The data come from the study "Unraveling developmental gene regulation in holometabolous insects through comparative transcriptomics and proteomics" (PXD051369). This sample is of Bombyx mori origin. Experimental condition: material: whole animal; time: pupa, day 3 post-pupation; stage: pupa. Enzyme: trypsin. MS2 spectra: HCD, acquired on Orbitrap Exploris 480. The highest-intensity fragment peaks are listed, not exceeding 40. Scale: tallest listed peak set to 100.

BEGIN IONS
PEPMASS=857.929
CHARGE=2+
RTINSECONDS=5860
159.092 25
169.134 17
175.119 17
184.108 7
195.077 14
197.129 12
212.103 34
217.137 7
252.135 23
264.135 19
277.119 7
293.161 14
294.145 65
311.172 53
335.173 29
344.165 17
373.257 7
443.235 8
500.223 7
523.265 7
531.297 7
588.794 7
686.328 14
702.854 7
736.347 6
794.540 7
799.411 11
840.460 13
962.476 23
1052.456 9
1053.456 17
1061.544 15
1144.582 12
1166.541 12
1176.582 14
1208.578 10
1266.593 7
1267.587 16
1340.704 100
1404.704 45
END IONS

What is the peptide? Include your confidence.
{"NPVPVM[Oxidation]VYIYGGSFR": "highly likely"}

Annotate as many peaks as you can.
y1 at 175.119 | y5 at 523.265 | y6 at 686.328 | y7 at 799.411 | y8 at 962.476 | y9 at 1061.544 | y10 at 1208.578 | y12 at 1404.704 | y12²⁺ at 702.854 | b2 at 212.103 | b3 at 311.172 | y10-CH4SO at 1144.582 | y12-CH4SO at 1340.704 | b2-NH3 at 195.077 | b3-H2O at 293.161 | b3-NH3 at 294.145 | a2 at 184.108 | internal PV-CO at 169.134 | internal PV at 197.129 | internal PVM[Oxidation] at 344.165 | internal VPVM[Oxidation] at 443.235

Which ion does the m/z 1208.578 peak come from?
m/z 1208.578 is identified as y10, representing the last 10 residues (MVYIYGGSFR), charge 1+.

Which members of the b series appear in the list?
b2 and b3.

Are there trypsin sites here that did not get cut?
No missed sites.

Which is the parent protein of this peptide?
Carboxylic ester hydrolase (100169705, B3GEF6), residues 118 to 132.